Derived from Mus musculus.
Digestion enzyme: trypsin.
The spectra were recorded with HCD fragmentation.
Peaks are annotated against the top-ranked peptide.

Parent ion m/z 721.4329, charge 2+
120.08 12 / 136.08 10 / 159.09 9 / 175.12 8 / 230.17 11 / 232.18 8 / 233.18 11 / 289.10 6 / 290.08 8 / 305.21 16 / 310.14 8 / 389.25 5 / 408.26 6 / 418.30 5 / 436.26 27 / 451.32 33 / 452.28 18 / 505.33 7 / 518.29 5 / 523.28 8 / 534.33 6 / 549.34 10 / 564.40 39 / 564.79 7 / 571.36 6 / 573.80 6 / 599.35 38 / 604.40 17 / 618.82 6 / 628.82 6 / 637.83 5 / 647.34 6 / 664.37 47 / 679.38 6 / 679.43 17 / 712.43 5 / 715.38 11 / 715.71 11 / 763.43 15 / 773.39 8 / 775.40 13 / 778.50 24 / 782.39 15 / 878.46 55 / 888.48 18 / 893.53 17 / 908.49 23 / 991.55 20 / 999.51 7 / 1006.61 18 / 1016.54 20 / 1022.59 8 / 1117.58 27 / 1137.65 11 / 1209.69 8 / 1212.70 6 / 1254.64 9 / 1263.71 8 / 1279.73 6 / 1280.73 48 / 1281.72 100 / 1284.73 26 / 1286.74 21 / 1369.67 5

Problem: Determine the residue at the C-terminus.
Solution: K, that is, lysine.

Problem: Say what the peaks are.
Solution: 451.32 is y1 | 564.40 is y2 | 679.43 is y3 | 778.50 is y4 | 893.53 is y5 | 1006.61 is y6 | 436.26 is b1 | 549.34 is b2 | 664.37 is b3 | 763.43 is b4 | 878.46 is b5 | 991.55 is b6 | 408.26 is a1 | 712.43 is precursor-H2O^2+ | 305.21 is intact tag

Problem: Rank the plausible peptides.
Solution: {"(+304.21)-MLDVDLK(+304.21)": "confident, 99%"}

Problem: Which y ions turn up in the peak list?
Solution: y1, y2, y3, y4, y5 and y6.

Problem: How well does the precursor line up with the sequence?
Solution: From the calculated m/z, 721.4326, an error of +0.4 ppm follows.

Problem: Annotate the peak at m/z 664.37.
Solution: The signal at m/z 664.37 corresponds to b3, namely the first 3 residues (MLD), charge 1+.